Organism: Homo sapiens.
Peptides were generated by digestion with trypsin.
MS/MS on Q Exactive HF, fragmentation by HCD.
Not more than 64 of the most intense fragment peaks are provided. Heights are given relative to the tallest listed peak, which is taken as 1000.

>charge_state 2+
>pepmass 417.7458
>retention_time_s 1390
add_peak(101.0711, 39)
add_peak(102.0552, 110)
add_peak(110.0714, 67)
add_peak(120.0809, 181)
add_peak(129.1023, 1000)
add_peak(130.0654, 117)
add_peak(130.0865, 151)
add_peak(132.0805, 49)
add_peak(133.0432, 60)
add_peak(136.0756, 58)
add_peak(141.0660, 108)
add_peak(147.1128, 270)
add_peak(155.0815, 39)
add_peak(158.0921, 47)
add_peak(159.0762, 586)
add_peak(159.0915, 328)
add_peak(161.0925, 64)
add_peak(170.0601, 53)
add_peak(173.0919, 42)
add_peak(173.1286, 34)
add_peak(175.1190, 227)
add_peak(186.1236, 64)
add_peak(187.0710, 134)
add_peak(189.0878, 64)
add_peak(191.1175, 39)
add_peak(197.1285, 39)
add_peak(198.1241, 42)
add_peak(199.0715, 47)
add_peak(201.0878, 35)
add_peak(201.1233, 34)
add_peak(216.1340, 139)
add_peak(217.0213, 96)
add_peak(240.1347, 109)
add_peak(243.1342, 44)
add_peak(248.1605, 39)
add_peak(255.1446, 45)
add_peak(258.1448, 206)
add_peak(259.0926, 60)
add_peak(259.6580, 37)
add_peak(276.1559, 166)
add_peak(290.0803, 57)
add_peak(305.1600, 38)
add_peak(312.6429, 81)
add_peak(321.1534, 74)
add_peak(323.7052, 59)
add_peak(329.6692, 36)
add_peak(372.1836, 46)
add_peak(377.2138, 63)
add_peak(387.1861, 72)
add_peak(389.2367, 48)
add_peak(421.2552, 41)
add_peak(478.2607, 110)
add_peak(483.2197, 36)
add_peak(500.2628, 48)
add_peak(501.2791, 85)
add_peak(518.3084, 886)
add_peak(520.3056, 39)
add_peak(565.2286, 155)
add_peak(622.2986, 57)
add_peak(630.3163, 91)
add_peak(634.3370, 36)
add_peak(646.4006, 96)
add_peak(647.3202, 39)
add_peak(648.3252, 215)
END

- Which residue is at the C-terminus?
  It is arginine (R).

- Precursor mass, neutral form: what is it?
  833.477 Da, from (m/z − 1.00728) × 2.

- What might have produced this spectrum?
  TSKPVFR (prob. 95%)

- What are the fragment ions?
  * 120.0809 = imm(F)
* 158.0921 = y(1)-NH3
* 161.0925 = a(2)
* 175.1190 = y(1)
* 189.0878 = b(2)
* 259.6580 = y(4)²⁺
* 305.1600 = y(2)-NH3
* 323.7052 = y(5)²⁺
* 421.2552 = y(3)
* 501.2791 = y(4)-NH3
* 518.3084 = y(4)
* 646.4006 = y(5)

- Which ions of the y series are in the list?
  y1, y3, y4 and y5.

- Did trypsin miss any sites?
  Zero.

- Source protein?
  Transmembrane protein 126A (TMEM126A, Q9H061), residues 151 to 157.